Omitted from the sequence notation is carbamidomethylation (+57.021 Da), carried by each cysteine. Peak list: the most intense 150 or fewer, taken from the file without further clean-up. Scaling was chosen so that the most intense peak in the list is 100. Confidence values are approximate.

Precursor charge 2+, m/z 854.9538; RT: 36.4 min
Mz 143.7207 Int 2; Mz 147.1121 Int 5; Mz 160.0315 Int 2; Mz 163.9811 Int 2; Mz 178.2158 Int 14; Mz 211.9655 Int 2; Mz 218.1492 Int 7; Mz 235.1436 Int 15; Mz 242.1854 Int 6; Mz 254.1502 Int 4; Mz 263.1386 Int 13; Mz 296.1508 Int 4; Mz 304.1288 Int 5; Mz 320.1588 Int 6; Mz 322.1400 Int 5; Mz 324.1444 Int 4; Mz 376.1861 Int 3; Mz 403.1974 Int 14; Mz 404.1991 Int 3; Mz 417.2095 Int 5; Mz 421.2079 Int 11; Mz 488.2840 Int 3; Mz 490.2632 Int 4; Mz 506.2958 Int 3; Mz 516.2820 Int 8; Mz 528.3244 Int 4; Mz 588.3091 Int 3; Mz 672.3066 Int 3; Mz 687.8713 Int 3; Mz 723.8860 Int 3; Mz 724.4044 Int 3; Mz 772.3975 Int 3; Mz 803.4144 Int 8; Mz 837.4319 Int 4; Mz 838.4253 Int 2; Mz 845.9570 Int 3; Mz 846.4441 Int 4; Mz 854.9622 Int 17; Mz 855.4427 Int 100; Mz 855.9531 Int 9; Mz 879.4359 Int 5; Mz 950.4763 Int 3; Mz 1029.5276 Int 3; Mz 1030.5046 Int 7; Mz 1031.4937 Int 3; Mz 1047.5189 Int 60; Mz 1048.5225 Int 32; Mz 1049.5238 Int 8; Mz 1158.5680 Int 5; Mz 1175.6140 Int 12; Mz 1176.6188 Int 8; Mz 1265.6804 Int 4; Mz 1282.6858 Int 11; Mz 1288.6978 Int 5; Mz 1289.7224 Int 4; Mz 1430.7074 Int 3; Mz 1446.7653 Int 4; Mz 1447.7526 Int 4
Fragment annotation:
y10 1047.5189
y10 M+1 1048.5225
a2 235.1436
b4-H2O 403.1974
b2 263.1386
y11 1175.6140
b4 421.2079
y11 M+1 1176.6188
b5-H2O 516.2820
y10 M+2 1049.5238
y2 218.1492
b3 320.1588
internal IK 242.1854
y12 1288.6978
internal YGT 322.1400
y1 147.1121
internal YGT-H2O 304.1288
y8 879.4359
y14 1446.7653
precursor-NH3++ 846.4441
y5 490.2632
b4-H2O M+1 404.1991
internal PAFNQN 672.3066
y11++ 588.3091
y9 950.4763
y14++ 723.8860
Potential peptides:
* VYGTIKPAFNQNSAAK, probability 99%
PTMs: none | Calculated mass: 1707.8944 Da | Explained intensity: 50% | Bond coverage: 10 of 15 | Organism: Homo sapiens

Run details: The specimen is from Homo sapiens. Digestion of the proteins employed trypsin. The instrument was Orbitrap Fusion Lumos.